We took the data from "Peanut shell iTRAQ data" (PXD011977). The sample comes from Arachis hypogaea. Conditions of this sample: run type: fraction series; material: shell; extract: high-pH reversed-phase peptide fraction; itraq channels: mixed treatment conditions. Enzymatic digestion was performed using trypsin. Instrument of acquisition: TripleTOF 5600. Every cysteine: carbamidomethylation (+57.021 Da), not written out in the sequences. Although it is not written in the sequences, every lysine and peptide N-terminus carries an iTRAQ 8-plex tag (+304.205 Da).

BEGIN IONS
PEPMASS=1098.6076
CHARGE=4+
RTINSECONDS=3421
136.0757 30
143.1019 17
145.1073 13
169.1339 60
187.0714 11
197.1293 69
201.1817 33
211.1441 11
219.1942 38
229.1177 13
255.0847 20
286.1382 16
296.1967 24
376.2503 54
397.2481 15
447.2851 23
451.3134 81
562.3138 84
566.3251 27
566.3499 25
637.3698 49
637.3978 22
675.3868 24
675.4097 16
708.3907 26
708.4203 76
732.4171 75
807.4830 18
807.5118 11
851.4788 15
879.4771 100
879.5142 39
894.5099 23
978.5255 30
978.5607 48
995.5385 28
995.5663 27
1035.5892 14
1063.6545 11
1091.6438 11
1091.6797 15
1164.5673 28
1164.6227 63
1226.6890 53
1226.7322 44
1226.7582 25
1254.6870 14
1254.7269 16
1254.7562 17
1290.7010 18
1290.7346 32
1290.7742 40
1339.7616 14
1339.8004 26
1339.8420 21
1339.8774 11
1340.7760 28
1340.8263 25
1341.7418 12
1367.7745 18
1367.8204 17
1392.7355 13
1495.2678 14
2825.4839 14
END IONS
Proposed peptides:
  AADLGFVGEVEQVDPSVLRPLIASGYIPVVTSVAADK	near certain
Modified residues: only the fixed ones
Theoretical neutral mass: 4390.4249 Da
Precursor error: -5.4 ppm
Explained intensity: 59%
Backbone bonds with an ion: 19 of 36
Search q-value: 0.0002
Observed mass: 4390.401 Da
Order not shown by the fragments: V10-E11, Q12-G25, Y26-I27, P28-V30
Identified fragments:
* 136.08 = imm(Y)
* 169.13 = int. PV-CO
* 187.07 = int. AD
* 197.13 = int. PV
* 211.14 = int. PL
* 229.12 = int. DL
* 286.14 = int. DLG
* 296.20 = int. PVV
* 376.25 = b1
* 397.25 = int. PSVL
* 447.29 = b2
* 451.31 = y1
* 562.31 = b3
* 566.35 = y2
* 637.37 = y3
* 675.39 = b4
* 708.42 = y4
* 732.42 = b5
* 807.48 = y5
* 879.48 = b6
* 894.51 = y6
* 978.53 = y7-NH3
* 978.56 = b7
* 995.57 = y7
* 1035.59 = b8
* 1164.62 = b9
* 1290.77 = y10
* 1392.74 = b11
* 2825.48 = b25